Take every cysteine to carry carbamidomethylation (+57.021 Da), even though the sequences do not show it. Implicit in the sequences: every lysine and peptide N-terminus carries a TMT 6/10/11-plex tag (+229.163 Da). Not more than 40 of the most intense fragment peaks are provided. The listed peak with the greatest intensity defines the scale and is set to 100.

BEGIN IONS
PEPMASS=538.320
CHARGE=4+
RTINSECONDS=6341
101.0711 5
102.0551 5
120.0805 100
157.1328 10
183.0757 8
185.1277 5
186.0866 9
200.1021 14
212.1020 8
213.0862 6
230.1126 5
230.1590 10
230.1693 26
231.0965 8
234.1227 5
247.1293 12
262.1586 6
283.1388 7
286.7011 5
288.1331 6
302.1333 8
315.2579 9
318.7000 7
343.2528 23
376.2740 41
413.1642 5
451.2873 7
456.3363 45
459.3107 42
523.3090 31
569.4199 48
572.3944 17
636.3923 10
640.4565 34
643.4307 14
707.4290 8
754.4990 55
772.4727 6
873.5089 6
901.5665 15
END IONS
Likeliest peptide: ILLANFLAQTEALM[Oxidation]K
Probability correct: 0.99
Lower-ranked matches: nothing close
PTMs: oxidation on M14
Formula: C93[13C]8H170N20[15N]2O26S
Theoretical neutral mass: 2149.2586 Da
Explained intensity: 92%
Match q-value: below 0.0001
Residues whose order the peaks leave open: L7-E11
Explained peaks:
376.27: y1
523.31: y2
262.16: y2^2
636.39: y3
318.70: y3^2
707.43: y4
343.25: b1
456.34: b2
569.42: b3
640.46: b4
754.50: b5
901.57: b6
459.31: y2-64
230.16: y2-64^2
572.39: y3-64
286.70: y3-64^2
643.43: y4-64
772.47: y5-64
315.26: a1
157.13: int LA-28
185.13: int LA
186.09: int AN
200.10: int AQ
212.10: int QT-18
213.09: int TE-18
230.11: int QT
231.10: int TE
302.13: int TEA
101.07: immonium Q
102.06: immonium E
120.08: immonium F
230.17: cleaved tag

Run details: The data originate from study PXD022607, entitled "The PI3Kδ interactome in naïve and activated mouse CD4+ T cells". The sample was prepared from Mus musculus. Recorded for this sample: material: CD4+ T cell blasts; extract: streptavidin affinity purification; mixed: p110δ-AviTag vs control pull-down, unstimulated vs TCR-stimulated. Digestion was done with trypsin. The mass spectrometer used was Q Exactive Plus, with HCD as the fragmentation method.